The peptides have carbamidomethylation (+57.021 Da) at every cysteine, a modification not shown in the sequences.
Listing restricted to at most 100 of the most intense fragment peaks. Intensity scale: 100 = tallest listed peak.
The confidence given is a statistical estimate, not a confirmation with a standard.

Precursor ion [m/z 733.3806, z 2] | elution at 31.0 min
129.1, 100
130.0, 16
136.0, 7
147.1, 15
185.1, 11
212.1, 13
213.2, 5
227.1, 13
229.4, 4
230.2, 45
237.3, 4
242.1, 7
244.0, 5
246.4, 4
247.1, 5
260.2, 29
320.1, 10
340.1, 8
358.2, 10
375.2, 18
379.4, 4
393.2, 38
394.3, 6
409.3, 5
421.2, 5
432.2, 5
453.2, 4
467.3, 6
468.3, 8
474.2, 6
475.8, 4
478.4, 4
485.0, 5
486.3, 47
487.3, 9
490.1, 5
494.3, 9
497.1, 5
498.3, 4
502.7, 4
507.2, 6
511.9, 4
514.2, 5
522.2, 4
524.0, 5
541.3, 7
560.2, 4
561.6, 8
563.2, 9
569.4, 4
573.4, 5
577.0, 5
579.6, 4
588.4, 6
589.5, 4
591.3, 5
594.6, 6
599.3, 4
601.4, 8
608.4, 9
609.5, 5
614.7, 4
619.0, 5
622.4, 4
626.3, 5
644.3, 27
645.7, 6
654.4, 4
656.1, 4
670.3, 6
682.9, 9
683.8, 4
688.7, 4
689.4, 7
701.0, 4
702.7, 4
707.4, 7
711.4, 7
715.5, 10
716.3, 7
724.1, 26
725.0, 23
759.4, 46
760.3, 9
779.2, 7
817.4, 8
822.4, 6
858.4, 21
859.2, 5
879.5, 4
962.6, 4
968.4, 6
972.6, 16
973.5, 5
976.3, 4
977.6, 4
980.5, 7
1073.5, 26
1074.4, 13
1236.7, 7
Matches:
1. TKYTNVDGTPELK [0.99]
Precursor mass error: +0.4 ppm
Backbone bonds with an ion: 11 of 12
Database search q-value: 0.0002
Precursor neutral mass: 1464.747 Da
Peak assignments: y1-H2O+ (129.1), y4+ (486.3), y7+ (759.4), b2+ (230.2), b3+ (393.2), y2+ (260.2), y6+ (644.3), p-H2O++ (724.1), y10+ (1073.5), y8+ (858.4), b3-H2O+ (375.2), y9+ (972.6), y1+ (147.1), b2-H2O+ (212.1), y10+ 13C (1074.4), b5+ (608.4), y7+ 13C (760.3), y12++ (682.9), y4+ 13C (487.3), b4+ (494.3), y4-H2O+ (468.3), imm(Y) (136.0), b6-H2O+ (689.4), b9+ (980.5), b6+ (707.4), b7+ (822.4), b3+ 13C (394.3), y6-H2O+ (626.3), b5-NH3+ (591.3), y9+ 13C (973.5), b8+ (879.5), y5-H2O+ (569.4)

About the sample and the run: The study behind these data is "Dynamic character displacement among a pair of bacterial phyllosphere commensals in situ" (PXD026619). Species in the dataset: Rhizobium sp. Leaf68 and Sphingomonas sp. Leaf257. Protease for the digest: trypsin. MS instrument: Orbitrap Fusion | fragmentation: HCD. Fragments were measured at unit resolution, so match them within 0.5 m/z.